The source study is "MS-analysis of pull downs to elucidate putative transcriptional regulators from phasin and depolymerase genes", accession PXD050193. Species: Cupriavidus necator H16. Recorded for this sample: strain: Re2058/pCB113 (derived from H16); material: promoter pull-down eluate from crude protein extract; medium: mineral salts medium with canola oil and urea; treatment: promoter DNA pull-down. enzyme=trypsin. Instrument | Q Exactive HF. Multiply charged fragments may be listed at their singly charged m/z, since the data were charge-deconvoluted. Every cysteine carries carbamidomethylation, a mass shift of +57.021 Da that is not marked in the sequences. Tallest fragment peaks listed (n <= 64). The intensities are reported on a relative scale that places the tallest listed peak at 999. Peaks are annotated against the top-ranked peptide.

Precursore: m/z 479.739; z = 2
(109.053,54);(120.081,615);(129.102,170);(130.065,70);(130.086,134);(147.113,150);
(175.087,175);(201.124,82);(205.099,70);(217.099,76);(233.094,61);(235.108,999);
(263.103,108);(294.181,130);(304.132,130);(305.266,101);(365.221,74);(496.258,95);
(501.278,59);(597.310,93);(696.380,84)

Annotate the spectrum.
* 235.108 = a(2)
* 120.081 = immonium F
* 129.102 = y(1)-H2O
* 147.113 = y(1)
* 130.086 = y(1)-NH3
* 304.132 = internal TMA
* 294.181 = y(2)
* 263.103 = b(2)
* 496.258 = y(4)
* 597.310 = y(5)
* 696.380 = y(6)
* 201.124 = internal VT
* 365.221 = y(3)
* 233.094 = internal TM

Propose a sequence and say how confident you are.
{"DFVTMAFK": "99%"}